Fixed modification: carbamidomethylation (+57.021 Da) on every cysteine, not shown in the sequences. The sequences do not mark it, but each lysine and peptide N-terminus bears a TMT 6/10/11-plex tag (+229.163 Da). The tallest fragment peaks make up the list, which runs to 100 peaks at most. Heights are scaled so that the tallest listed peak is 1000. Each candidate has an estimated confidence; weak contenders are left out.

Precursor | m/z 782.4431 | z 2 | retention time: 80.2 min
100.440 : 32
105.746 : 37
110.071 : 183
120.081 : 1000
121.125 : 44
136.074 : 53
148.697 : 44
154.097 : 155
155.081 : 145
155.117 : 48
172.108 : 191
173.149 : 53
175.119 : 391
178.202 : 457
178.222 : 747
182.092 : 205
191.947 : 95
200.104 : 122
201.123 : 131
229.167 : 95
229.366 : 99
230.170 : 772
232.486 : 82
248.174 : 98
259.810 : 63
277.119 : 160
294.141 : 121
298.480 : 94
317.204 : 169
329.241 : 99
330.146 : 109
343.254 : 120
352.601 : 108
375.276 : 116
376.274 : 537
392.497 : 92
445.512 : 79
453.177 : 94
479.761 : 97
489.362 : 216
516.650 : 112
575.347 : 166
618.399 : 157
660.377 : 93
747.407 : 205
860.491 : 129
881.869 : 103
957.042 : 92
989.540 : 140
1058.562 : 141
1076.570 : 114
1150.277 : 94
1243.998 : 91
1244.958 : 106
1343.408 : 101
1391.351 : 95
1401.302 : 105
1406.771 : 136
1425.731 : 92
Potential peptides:
* SLTESLESILSR 99%
Modifications: only the fixed ones | Theoretical neutral mass: 1562.8718 Da | Bonds covered: 7 of 11 | Protein match: TBC1 domain family member 1 (Tbc1d1, Q60949) | Neutral mass: 1562.872 Da | Stretches of unproven order: L2-E4, I9-S11
Ion assignments:
m/z 175.119: y1
m/z 230.170: tag ion
m/z 317.204: b1
m/z 575.347: y5
m/z 660.377: b4
m/z 747.407: b5
m/z 860.491: b6
m/z 989.540: b7
m/z 1058.562: b8-H2O
m/z 1076.570: b8

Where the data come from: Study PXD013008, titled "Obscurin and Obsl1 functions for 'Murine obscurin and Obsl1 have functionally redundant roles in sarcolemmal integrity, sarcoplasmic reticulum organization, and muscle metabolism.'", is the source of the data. The sample was taken from Mus musculus. Sample conditions: run type: fraction series; material: tibialis anterior muscle. Digestion of the proteins employed trypsin. Data were collected with HCD fragmentation on LTQ Orbitrap Elite.